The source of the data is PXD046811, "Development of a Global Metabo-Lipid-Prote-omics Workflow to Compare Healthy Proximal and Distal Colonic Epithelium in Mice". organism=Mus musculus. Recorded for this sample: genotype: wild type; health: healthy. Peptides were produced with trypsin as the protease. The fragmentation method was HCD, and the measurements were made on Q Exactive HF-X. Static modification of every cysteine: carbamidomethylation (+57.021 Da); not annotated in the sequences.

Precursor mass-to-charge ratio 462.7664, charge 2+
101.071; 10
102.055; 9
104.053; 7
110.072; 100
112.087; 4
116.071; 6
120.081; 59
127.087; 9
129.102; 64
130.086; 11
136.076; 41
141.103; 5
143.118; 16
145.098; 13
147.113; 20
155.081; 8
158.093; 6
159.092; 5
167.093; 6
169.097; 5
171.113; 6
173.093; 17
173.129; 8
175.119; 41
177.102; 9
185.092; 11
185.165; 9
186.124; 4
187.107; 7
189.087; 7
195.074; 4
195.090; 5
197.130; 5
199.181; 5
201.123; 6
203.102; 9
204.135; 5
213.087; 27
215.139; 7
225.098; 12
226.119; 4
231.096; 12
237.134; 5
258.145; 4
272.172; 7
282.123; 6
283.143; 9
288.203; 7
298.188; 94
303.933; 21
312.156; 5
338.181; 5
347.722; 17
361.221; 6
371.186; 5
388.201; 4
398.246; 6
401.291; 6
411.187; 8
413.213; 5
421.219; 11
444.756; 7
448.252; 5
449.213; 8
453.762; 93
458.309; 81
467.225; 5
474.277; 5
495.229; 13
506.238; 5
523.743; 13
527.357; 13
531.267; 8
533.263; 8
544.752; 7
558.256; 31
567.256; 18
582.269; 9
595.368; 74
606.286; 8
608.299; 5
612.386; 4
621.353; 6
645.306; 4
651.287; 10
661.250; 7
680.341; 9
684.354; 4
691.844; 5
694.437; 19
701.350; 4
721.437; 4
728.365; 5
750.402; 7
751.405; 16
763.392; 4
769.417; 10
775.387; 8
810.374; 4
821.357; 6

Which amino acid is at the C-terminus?
Arginine, i.e. R.

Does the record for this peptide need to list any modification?
None to report.

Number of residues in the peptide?
The peptide is 8 residues long.

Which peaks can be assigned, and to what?
102.055 a1
110.072 imm H
112.087 imm R-NH3
143.118 int. GL-CO
158.093 y1-NH3
167.093 int. HG-CO
171.113 int. GL
173.129 int. TV-CO
175.119 y1
195.090 int. HG
201.123 int. TV
203.102 a2
213.087 b2-H2O
231.096 b2
237.134 int. VH
288.203 y2
298.188 y5 2+
312.156 b3-H2O
338.181 int. TVH
347.722 y6 2+
398.246 y7 2+
401.291 y3
449.213 b4-H2O
453.762 precursor-H2O 2+
458.309 y4
467.225 b4
506.238 b5-H2O
595.368 y5
694.437 y6

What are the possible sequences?
ETVHGLLR
P(correct): 99%